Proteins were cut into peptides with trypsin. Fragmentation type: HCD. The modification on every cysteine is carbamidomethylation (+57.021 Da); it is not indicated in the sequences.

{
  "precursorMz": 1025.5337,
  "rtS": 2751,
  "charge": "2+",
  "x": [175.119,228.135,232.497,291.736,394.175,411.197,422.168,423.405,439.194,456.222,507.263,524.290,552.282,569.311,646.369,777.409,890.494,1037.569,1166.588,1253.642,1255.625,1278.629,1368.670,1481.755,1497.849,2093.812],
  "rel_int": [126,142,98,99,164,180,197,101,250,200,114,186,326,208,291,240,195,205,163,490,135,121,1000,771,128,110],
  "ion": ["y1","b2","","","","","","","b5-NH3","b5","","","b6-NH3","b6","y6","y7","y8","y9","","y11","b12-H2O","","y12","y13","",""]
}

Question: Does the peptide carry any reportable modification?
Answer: No, none.

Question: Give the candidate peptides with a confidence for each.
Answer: LNGGNIIDSEFLMGMVIAR
Est. probability: 99%

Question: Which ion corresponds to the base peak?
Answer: What appears at m/z 1368.670 is y12, namely the last 12 residues (DSEFLMGMVIAR), charge 1+.

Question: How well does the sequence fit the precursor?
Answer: The error is +6.9 ppm, given a calculated m/z of 1025.5266.

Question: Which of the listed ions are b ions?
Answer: b2, b5 and b6.